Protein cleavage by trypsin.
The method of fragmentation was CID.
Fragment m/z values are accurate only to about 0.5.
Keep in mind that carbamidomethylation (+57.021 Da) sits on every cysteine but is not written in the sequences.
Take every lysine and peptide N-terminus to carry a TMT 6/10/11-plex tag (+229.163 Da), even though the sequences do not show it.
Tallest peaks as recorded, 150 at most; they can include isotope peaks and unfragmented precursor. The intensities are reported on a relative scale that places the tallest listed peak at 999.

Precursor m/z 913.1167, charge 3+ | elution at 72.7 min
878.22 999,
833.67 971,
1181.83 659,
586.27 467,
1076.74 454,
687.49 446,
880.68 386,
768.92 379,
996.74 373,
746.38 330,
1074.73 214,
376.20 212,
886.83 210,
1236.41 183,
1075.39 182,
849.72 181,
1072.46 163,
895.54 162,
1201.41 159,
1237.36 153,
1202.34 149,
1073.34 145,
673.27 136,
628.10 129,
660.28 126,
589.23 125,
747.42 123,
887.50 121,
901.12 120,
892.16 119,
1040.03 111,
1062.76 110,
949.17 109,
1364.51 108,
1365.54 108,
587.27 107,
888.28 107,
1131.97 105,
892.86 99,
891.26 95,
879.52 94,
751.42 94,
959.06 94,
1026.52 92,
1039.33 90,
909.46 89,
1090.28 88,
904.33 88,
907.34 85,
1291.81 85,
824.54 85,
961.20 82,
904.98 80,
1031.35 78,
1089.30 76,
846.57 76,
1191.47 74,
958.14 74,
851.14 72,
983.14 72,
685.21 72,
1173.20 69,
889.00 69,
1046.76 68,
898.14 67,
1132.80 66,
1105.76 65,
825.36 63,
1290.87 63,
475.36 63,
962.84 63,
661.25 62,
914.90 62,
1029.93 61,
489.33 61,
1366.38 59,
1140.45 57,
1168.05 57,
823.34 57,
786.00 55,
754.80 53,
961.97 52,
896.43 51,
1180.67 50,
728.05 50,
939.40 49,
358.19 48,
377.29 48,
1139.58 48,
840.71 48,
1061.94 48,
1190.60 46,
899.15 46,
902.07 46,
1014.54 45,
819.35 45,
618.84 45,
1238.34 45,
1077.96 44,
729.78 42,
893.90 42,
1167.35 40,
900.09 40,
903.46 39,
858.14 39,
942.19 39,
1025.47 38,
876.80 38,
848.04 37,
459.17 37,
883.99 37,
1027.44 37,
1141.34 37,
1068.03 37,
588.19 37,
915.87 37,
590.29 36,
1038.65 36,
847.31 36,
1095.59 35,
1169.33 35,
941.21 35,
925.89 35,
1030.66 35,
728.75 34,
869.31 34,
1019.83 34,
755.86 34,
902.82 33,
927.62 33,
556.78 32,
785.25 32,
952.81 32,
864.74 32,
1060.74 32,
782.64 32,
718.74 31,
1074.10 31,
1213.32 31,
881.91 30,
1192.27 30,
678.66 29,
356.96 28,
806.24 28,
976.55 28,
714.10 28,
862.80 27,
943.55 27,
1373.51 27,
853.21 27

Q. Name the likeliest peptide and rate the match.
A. QTPEFEQFHYEYYCPLK 99%

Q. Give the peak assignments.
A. 376.20 is y1, 377.29 is y1 M+1, 459.17 is b2, 489.33 is y2, 586.27 is y3, 587.27 is y3 M+1, 687.49 is b9++, 746.38 is y4, 747.42 is y4 M+1, 751.42 is y9++, 768.92 is b10++, 833.67 is b11++, 907.34 is prec-H2O+++, 909.46 is y5, 996.74 is b13++, 1072.46 is y6, 1076.74 is b14++, 1181.83 is b16++, 1201.41 is y7, 1202.34 is y7 M+1, 1236.41 is b8, 1237.36 is b8 M+1, 1364.51 is y8, 1365.54 is y8 M+1, 1373.51 is b9

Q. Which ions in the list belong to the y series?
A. y1, y2, y3, y4, y5, y6, y7, y8 and y9.